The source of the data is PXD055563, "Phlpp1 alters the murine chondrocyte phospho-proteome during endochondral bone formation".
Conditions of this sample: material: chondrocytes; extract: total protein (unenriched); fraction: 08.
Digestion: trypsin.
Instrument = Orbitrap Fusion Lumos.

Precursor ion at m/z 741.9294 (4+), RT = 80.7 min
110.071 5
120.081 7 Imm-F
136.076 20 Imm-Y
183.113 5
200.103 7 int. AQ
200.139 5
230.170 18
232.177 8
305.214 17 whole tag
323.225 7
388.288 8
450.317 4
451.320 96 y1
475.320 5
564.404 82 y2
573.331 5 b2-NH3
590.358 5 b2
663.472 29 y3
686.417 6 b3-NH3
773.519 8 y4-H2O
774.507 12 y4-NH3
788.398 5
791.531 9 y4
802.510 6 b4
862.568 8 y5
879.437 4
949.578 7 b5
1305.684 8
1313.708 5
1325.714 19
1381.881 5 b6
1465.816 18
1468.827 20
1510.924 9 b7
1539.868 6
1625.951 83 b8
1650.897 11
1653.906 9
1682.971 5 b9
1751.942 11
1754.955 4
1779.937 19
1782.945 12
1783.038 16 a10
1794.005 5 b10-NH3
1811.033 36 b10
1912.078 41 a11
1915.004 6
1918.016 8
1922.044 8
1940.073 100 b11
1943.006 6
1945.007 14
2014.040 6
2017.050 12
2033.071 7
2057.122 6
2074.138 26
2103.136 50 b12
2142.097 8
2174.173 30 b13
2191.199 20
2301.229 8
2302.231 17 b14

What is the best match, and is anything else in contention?
[TMTpro]-RELVFK[TMTpro]EDGQEYAQVIK[TMTpro]
Chance of being right: 99%
Could also be: none in contention

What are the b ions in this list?
b2, b4, b5, b6, b7, b8, b9, b10, b11, b12, b13 and b14.